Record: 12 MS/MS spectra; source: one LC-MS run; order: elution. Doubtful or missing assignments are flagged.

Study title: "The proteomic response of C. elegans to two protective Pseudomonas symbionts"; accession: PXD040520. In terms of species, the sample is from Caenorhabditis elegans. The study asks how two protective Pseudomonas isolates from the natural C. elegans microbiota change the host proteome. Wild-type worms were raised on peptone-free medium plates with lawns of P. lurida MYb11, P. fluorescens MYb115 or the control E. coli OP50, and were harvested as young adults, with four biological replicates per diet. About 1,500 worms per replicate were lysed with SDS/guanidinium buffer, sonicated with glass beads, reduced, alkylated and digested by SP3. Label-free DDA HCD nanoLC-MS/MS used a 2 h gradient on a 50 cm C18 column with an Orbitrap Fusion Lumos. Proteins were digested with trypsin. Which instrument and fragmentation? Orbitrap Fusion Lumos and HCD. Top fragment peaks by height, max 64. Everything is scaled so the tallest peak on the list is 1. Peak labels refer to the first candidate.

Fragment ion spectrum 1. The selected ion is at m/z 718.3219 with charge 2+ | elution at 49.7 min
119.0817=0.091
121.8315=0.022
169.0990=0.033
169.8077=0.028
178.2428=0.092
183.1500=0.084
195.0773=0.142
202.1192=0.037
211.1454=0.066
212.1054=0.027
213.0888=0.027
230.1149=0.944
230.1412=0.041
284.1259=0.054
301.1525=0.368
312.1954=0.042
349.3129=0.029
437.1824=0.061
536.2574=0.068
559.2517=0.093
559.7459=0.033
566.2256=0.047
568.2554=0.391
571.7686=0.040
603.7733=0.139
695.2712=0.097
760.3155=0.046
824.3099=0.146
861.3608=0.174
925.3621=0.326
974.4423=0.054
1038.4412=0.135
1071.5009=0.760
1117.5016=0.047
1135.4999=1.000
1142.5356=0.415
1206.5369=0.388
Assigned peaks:
437.1824,y3 +M[+15.9949]RD
566.2256,y4 +E
695.2712,y5 +E
824.3099,y6 +E
925.3621,y7 +T
1038.4412,y8 +L
1135.4999,y9 +P
568.2554,y9(2+)
1206.5369,y10 +A
603.7733,y10(2+)
230.1149,b2 +TQ
301.1525,b3 +A
760.3155,y6-CH4SO
861.3608,y7-CH4SO
974.4423,y8-CH4SO
1071.5009,y9-CH4SO
536.2574,y9-CH4SO(2+)
559.2517,y9-H2O(2+)
559.7459,y9-NH3(2+)
1142.5356,y10-CH4SO
212.1054,b2-H2O
213.0888,b2-NH3
284.1259,b3-NH3
202.1192,a2
169.0990,int AP
183.1500,int PL-CO
211.1454,int PL
312.1954,int PLT
Candidate sequences:
#1 TQAPLTEEEM[+15.9949]RD [0.99]
Mods: oxidation on M10; Backbone bonds with an ion: 8 of 11

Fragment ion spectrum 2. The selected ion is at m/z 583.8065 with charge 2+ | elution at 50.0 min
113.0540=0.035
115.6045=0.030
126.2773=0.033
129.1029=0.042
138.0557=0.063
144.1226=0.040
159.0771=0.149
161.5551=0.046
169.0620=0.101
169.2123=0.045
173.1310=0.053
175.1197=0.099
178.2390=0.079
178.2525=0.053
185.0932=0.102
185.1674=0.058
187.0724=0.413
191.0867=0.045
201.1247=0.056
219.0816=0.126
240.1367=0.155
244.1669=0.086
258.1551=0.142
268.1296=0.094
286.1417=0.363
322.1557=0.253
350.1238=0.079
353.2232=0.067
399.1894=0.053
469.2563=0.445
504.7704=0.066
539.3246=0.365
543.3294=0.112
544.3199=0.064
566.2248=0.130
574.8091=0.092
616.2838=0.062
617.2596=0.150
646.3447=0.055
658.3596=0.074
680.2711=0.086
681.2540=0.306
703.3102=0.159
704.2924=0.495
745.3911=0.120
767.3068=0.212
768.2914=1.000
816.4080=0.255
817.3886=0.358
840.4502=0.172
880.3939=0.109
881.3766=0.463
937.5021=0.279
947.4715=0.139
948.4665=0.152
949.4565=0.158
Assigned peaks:
244.1669,y2 +PK
539.3246,y5 +PPT
840.4502,y8 +SDV
937.5021,y9 +P
469.2563,y9(2+)
504.7704,y10(2+) +A
159.0771,b2 +SA
129.1029,y1-H2O
574.8091,parent-H2O(2+)
Candidate sequences:
#1 SAAPSDVPPTPK [0.90]
Mods: none; Backbone bonds with an ion: 5 of 11
Probable second peptide in the scan: AM[+15.9949]MASDSPAIR [z=2] - y1 175.1197, b2 219.0816, b3 350.1238, y5 543.3294, y6 658.3596, y7 745.3911, y9 947.4715

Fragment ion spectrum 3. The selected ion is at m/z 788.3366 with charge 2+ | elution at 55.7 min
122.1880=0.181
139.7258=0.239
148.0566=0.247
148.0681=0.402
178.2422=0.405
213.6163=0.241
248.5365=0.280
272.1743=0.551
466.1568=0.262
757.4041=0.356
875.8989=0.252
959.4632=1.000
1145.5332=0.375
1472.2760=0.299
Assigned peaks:
272.1743,y2 +PR
757.4041,y6
959.4632,y8 +SD
1145.5332,y9 +W
Candidate sequences:
#1 GEEDWSDTQQQPR [0.90]
Mods: none; Backbone bonds with an ion: 4 of 12

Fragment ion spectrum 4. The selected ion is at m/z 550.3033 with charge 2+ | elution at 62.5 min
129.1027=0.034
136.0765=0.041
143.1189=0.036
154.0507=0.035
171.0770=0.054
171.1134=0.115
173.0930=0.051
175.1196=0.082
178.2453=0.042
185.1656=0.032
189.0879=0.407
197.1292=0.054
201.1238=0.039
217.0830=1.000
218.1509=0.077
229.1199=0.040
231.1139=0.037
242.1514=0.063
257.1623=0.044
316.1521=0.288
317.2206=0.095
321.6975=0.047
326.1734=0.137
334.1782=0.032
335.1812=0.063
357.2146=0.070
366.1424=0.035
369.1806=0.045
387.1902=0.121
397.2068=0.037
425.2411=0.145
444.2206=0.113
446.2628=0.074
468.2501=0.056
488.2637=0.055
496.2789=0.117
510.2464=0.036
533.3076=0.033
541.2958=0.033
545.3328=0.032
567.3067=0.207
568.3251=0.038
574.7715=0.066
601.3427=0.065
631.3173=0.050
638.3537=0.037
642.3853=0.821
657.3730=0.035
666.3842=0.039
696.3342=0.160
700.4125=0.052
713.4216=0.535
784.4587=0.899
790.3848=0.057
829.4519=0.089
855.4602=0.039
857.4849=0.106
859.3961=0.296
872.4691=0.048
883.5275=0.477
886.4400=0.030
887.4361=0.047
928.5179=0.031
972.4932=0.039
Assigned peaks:
218.1509,y2 +AK
317.2206,y3 +V
446.2628,y4 +E
545.3328,y5 +V
642.3853,y6 +P
321.6975,y6(2+)
713.4216,y7 +A
357.2146,y7(2+)
784.4587,y8 +A
883.5275,y9 +V
217.0830,b2 +SE
316.1521,b3 +V
387.1902,b4 +A
129.1027,y1-H2O
201.1238,y2-NH3
369.1806,b4-H2O
189.0879,a2
541.2958,parent-H2O(2+)
143.1189,int VA-CO
171.1134,int VA
197.1292,int PV
229.1199,int EV
242.1514,int VAA
326.1734,int PVE
397.2068,int APVE
425.2411,int PVEV
496.2789,int PVEVA
Candidate sequences:
#1 SEVAAPVEVAK [0.99]
Mods: none; Backbone bonds with an ion: 8 of 10

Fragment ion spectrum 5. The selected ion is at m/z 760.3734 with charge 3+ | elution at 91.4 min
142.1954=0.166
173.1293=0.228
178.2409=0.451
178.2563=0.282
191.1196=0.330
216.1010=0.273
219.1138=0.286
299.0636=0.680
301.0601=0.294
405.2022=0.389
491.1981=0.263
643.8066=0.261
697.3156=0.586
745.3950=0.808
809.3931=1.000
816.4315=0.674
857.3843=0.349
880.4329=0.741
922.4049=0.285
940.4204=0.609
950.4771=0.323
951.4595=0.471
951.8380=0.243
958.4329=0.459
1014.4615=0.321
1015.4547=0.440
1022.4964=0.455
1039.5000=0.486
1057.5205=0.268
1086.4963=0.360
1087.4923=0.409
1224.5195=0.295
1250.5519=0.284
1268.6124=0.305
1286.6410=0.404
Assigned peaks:
809.3931,y7
405.2022,y7(2+)
880.4329,y8 +A
857.3843,b7
958.4329,b8 +T
643.8066,b11(2+) +VQT
745.3950,y7-CH4SO
816.4315,y8-CH4SO
940.4204,b8-H2O
1039.5000,b9-H2O
Candidate sequences:
#1 EYEHQGITVQTIAPM[+15.9949]M[+15.9949]VATK [0.90]
Mods: oxidation on M15 and oxidation on M16; Backbone bonds with an ion: 5 of 19

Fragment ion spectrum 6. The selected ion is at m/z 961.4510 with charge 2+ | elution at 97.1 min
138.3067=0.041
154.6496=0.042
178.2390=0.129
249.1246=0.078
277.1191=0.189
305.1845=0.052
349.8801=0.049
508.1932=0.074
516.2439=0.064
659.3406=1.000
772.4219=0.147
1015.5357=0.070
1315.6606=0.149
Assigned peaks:
305.1845,y3 +TGK
659.3406,y7
772.4219,y8 +I
1015.5357,y11 +GSV
1315.6606,y14 +GQD
277.1191,b2 +FE
508.1932,b4 +AC[+57.0215]
249.1246,a2
Candidate sequences:
#1 FEAC[+57.0215]VGQDGSVIPAGETGK [0.90]
Mods: carbamidomethylation on C4; Backbone bonds with an ion: 7 of 18

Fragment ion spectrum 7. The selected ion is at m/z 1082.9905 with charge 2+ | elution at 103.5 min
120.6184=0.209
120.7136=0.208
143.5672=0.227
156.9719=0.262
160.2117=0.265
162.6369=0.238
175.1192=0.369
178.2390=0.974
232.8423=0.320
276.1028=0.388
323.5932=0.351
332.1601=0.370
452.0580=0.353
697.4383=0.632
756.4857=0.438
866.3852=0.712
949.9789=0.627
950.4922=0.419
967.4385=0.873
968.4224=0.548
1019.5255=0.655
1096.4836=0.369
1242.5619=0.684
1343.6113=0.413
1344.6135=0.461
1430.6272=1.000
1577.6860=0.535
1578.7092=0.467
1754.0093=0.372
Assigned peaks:
175.1192,y1 +R
866.3852,y9
967.4385,y10 +T
1242.5619,y12 +FQ
1343.6113,y13 +T
1430.6272,y14 +S
1577.6860,y15 +F
332.1601,b3 +IAM[+15.9949]
1344.6135,y13 13C
Candidate sequences:
#1 IAM[+15.9949]QQFSTFQTGSGNFGGDR [0.90]
Mods: oxidation on M3; Backbone bonds with an ion: 8 of 19

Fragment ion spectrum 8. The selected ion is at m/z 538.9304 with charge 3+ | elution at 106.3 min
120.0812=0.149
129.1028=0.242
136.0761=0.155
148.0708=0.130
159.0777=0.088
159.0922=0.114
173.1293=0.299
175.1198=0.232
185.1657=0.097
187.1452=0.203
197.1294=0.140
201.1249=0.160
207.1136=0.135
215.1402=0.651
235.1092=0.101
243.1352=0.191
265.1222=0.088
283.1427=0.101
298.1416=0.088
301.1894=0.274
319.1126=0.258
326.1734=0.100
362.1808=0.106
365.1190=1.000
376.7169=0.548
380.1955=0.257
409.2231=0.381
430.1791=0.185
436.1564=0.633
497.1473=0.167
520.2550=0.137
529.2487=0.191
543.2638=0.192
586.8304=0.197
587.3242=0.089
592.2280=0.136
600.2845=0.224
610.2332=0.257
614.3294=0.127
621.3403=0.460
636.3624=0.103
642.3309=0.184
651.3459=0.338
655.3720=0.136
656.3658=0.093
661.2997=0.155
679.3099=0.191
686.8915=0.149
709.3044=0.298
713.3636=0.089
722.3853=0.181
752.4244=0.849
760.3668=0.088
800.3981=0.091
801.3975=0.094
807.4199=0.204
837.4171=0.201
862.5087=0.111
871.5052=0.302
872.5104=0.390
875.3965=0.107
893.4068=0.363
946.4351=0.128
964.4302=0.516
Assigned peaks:
175.1198,y1 +R
409.2231,y3 +SF
651.3459,y5 +IE
326.1734,y5(2+)
722.3853,y6 +A
837.4171,y7 +D
243.1352,b2 +EL
380.1955,b3 +H
679.3099,b6 +PDS
893.4068,b8 +VD
964.4302,b9 +A
520.2550,y4-H2O
362.1808,b3-H2O
661.2997,b6-H2O
760.3668,b7-H2O
875.3965,b8-H2O
946.4351,b9-H2O
215.1402,a2
120.0812,immonium F
Candidate sequences:
#1 ELHPDSVDAIESFR [0.99]
Mods: none; Backbone bonds with an ion: 8 of 13

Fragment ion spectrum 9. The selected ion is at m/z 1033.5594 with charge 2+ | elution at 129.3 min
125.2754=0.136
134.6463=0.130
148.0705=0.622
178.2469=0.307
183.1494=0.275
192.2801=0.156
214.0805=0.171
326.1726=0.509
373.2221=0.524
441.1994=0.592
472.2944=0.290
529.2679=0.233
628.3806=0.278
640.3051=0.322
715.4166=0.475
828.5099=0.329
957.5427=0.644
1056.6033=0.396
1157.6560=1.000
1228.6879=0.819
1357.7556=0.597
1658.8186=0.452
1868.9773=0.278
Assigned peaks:
373.2221,y3 +PTR
472.2944,y4 +V
628.3806,y6 +GV
715.4166,y7 +S
828.5099,y8 +I
957.5427,y9 +E
1056.6033,y10 +V
1157.6560,y11 +T
1228.6879,y12 +A
326.1726,int PLD
441.1994,int PLDD
Candidate sequences:
#1 VVPLDDAQATVEISGVVPTR [0.90]
Mods: none; Backbone bonds with an ion: 9 of 19

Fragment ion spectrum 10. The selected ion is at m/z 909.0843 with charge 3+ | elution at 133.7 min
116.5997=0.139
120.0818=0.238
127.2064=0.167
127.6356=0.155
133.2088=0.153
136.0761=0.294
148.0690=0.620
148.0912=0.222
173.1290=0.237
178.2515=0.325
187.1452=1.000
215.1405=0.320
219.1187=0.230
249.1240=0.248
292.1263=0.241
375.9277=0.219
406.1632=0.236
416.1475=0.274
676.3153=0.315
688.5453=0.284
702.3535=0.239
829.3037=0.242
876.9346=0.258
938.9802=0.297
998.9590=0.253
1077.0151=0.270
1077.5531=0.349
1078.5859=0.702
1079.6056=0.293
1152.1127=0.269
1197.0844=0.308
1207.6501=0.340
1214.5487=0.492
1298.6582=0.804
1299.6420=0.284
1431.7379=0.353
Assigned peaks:
676.3153,y6
1214.5487,y11
998.9590,y17(2+)
1077.0151,y19(2+) +GV
215.1405,b2 +TI
187.1452,a2
120.0818,immonium F
Candidate sequences:
#1 TIDDQGVFFDM[+15.9949]LLSHNAENTEGQK [0.60]
#2 something else [0.40]

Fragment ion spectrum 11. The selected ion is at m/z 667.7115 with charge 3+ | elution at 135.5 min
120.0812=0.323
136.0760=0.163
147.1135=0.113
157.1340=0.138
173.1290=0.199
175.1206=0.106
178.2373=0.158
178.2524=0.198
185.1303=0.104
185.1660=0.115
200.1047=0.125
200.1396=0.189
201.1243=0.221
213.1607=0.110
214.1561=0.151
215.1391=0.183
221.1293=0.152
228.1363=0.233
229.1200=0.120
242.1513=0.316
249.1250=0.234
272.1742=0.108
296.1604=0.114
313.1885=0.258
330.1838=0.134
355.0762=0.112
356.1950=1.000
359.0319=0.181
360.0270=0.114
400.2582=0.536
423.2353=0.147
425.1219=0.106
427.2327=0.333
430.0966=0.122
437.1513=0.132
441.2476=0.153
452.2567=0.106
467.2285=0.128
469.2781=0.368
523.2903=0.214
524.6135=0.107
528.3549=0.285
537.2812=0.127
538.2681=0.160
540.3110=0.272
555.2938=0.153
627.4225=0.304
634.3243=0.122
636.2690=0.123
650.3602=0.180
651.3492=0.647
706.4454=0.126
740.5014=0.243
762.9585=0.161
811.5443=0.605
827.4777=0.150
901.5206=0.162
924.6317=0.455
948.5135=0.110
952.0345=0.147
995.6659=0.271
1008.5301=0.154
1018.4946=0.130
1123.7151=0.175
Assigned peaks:
147.1135,y1 +K
400.2582,y4 +PGV
528.3549,y5 +K
627.4225,y6 +V
740.5014,y7 +I
811.5443,y8 +A
924.6317,y9 +I
995.6659,y10 +A
1123.7151,y11 +Q
762.9585,y14(2+) +C[+57.0215]LQ
827.4777,y15(2+) +E
201.1243,b2 +VT
330.1838,b3-H2O
173.1290,a2
313.1885,int QAI
437.1513,int FEC[+57.0215]
441.2476,int LQQA
120.0812,immonium F
Candidate sequences:
#1 VTFEC[+57.0215]LQQAIAIVKPGVK [0.99]
Mods: carbamidomethylation on C5; Backbone bonds with an ion: 12 of 17

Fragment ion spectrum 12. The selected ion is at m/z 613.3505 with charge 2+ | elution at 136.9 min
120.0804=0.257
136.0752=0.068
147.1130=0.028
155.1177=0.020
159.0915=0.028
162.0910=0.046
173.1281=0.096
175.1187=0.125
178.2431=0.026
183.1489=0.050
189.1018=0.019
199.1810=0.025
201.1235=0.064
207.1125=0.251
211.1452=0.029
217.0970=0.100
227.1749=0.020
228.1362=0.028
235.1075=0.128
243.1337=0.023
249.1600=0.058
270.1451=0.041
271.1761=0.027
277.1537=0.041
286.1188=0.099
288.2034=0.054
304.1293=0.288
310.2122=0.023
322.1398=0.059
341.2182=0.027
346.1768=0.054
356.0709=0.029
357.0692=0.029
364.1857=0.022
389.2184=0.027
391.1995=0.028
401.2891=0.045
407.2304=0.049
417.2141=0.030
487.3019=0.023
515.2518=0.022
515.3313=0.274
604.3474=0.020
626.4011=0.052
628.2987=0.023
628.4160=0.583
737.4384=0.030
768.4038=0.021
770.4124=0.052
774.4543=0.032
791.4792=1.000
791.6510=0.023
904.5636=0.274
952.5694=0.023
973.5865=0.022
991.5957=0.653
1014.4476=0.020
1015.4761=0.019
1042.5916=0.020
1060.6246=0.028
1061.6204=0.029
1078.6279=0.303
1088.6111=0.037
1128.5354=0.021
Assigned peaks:
175.1187,y1 +R
288.2034,y2 +L
401.2891,y3 +L
515.3313,y4 +N
628.4160,y5 +I
791.4792,y6 +Y
904.5636,y7 +L
991.5957,y8 +S
1078.6279,y9 +S
235.1075,b2 +FS
322.1398,b3 +S
271.1761,y2-NH3
774.4543,y6-NH3
973.5865,y8-H2O
1060.6246,y9-H2O
217.0970,b2-H2O
304.1293,b3-H2O
417.2141,b4-H2O
207.1125,a2
604.3474,parent-H2O(2+)
173.1281,int SL-CO
199.1810,int LL-CO
201.1235,int SL
227.1749,int LL
228.1362,int IN
249.1600,int LY-CO
277.1537,int LY
341.2182,int INL
346.1768,int SLY-H2O
364.1857,int SLY
391.1995,int YIN
120.0804,immonium F
136.0752,immonium Y
1061.6204,y9-H2O 13C
Candidate sequences:
#1 FSSLYINLLR [0.99]
Mods: none; Backbone bonds with an ion: 9 of 9